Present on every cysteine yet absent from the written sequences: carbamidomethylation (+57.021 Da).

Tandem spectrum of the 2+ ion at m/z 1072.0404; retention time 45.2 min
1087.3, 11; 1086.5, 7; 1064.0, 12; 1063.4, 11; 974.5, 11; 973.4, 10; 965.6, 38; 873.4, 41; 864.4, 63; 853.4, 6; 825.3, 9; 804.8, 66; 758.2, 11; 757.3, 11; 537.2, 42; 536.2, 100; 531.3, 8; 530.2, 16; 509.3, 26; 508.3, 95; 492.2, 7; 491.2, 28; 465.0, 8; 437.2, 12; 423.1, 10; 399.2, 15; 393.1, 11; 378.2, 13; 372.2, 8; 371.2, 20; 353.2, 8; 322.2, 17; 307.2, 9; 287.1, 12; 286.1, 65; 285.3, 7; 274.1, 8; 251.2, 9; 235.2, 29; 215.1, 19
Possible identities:
  VDAIHPGYGFLSENIHFAR (confidence 99%)
PTMs: none
Monoisotopic mass: 2142.0647 Da
Bond coverage: 10 of 18
Source protein: Pyruvate carboxylase (pyc, Q9KWU4)
Position in protein: 80-98
Taxon: Bacillus subtilis
Measured neutral mass: 2142.066 Da
Residues whose order the peaks leave open: V1-D2, P6-Y8, G9-F10, S12-E13, N14-I15, F17-R19
Ions assigned:
  536.2 b5
  508.3 a5
  804.8 y14++
  286.1 b3
  537.2 b5 isotope
  873.4 y15++
  371.2 a4
  215.1 b2
  530.2 y4
  399.2 b4
  393.1 y3
  757.3 y6
  973.4 y8
  531.3 y4 isotope
  1086.5 y9
  853.4 b8

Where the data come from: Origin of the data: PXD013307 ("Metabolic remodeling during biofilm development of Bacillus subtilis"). Organism: Bacillus subtilis subsp. subtilis NCIB 3610 = ATCC 6051 = DSM 10. Proteolysis: trypsin. Precursors were fragmented using HCD. Fragment masses are of low resolution, good to about 0.5 m/z.